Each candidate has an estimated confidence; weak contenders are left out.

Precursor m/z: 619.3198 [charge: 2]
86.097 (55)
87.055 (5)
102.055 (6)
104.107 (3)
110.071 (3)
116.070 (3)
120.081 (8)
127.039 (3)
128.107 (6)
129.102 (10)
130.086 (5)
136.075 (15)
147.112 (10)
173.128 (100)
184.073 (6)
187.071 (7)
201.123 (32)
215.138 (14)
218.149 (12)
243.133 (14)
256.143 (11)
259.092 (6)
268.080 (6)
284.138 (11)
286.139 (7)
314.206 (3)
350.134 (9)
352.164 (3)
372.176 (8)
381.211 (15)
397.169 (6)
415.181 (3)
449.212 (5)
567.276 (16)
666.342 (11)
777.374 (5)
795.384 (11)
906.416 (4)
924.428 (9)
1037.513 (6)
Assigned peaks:
- 173.13: a2
- 86.10: imm(L/I)
- 201.12: b2
- 567.28: y5
- 381.21: y3
- 136.08: imm(Y)
- 243.13: LE internal
- 215.14: LE-28 internal
- 218.15: y2
- 284.14: y5^2+
- 795.38: y7
- 666.34: y6
- 129.10: y1-18
- 147.11: y1
- 350.13: GEY internal
- 924.43: y8
- 372.18: LEE internal
- 187.07: GE internal
- 286.14: EVG internal
- 1037.51: y9
- 102.06: imm(E)
- 259.09: EE internal
- 130.09: y1-17
- 777.37: y7-18
- 906.42: y8-18
- 415.18: EEVG internal
- 314.21: b3
Top candidate: SILEEVGEYAK
Conf.: near certain
Modified residues: none
Molecular formula: C55H88N12O20
Theoretical neutral mass: 1236.6238 Da
Bond coverage: 8 of 10
Specificity: one end was not made by the enzyme

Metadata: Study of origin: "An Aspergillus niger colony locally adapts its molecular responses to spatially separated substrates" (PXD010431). The origin of the sample is Aspergillus niger. Conditions of this sample: extract: tryptic peptides. Digestion: trypsin. Acquired on Q Exactive.